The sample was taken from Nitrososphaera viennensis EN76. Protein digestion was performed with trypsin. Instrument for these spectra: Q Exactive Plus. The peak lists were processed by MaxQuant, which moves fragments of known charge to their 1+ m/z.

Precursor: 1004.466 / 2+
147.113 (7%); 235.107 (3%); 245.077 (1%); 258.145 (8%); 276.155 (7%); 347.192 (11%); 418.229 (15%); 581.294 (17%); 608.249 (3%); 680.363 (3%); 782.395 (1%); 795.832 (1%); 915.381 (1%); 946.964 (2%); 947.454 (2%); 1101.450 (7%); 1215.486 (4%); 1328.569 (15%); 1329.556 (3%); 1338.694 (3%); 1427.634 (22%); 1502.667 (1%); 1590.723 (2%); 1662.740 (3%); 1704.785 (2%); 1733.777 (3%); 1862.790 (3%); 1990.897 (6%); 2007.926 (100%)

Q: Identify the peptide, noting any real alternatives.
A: DEAEARNEADNLVYAAEK - 0.99

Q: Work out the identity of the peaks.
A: 2007.926: p | 1427.634: b13 | 581.294: y5 | 1328.569: b12 | 418.229: y4 | 347.192: y3 | 258.145: y2-H2O | 147.113: y1 | 1101.450: b10 | 276.155: y2 | 1215.486: b11 | 680.363: y6 | 608.249: b11(2+) | 235.107: int YA | 946.964: y17(2+) | 782.395: y14(2+) | 915.381: b8 | 245.077: b2